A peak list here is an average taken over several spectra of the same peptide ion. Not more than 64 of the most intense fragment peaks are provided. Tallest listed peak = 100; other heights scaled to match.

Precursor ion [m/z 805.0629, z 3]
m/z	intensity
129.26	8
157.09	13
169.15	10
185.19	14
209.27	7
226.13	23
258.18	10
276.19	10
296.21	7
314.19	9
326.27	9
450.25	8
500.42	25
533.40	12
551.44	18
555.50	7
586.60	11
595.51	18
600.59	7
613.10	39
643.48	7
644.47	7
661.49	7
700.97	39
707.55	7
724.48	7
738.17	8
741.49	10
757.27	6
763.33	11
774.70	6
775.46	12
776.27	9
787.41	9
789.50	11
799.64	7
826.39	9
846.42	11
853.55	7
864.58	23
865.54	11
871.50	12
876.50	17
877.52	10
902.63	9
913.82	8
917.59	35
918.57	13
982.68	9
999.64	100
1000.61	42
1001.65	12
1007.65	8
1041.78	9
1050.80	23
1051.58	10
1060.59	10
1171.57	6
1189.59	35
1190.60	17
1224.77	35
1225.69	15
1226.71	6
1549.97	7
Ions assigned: y2 at 276.19; y5 at 661.49; y6 at 789.50; y7 at 902.63; y8 at 999.64; y8 2+ at 500.42; y10 at 1224.77; y10 2+ at 613.10; y13 at 1549.97; y13 2+ at 775.46; y14 2+ at 826.39; y14 3+ at 551.44; y19 2+ at 1050.80; y19 3+ at 700.97; b2 at 185.19; b3 at 314.19; b8 at 763.33; b9 at 864.58; b11 at 1060.59; b12 at 1189.59; b12 2+ at 595.51; y1-H2O at 129.26; y2-H2O at 258.18; y8-NH3 at 982.68; y19-H2O 2+ at 1041.78; b3-H2O at 296.21; b5-H2O at 450.25; b9-H2O at 846.42; b12-H2O at 1171.57; b12-H2O 2+ at 586.60; a2 at 157.09; b9 isotope at 865.54; y8 isotope at 1000.61; b12 isotope at 1190.60; y10 isotope at 1225.69
Candidate: SPEPGSHATPVEPQPLQNRDEK
Probability correct: 99%
Modifications: none; Formula: C102H161N31O37; Bond coverage: 11 of 21

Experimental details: Sample from Zea mays. The spectra were recorded with HCD fragmentation. MS2 resolution: low (0.5 m/z tolerance).